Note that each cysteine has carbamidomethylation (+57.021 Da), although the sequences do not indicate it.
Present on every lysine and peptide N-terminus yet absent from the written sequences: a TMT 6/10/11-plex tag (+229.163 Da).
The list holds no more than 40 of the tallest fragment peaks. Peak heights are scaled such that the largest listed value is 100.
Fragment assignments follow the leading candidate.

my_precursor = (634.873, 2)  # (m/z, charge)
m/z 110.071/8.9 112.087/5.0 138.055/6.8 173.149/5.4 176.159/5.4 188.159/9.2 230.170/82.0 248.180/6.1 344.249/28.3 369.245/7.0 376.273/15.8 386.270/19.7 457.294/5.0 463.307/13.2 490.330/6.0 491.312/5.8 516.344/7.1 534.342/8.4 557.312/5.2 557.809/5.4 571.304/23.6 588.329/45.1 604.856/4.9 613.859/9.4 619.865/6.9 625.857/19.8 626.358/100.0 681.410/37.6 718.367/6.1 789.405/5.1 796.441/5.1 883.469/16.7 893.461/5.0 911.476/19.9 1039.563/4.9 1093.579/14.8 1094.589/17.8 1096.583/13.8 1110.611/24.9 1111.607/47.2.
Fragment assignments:
- 376.27: y1 +K
- 463.31: y2 +S
- 534.34: y3 +A
- 681.41: y4 +F
- 796.44: y5 +D
- 883.47: y6 +S
- 386.27: b1 +R
- 588.33: b3 +SD
- 893.46: b6 +FAS
- 571.30: b3-NH3
- 718.37: b4-NH3
- 789.41: b5-NH3
- 625.86: precursor-H2O^2
- 626.36: precursor-NH3^2
- 112.09: R-NH3 immonium
- 230.17: whole tag
Call: RSDFASK
Confidence in the match: very high
PTMs: only the fixed ones
Formula: C50[13C]8H95N13[15N]2O16
Calculated mass: 1267.7290 Da
Share of listed intensity explained: 60%
Cleavages seen: 6 of 6
Measured neutral mass: 1267.731 Da
Residues the ladder does not order: none

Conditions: Species of origin: Bos taurus. Digestion protease: trypsin. Acquisition instrument: Q Exactive Plus.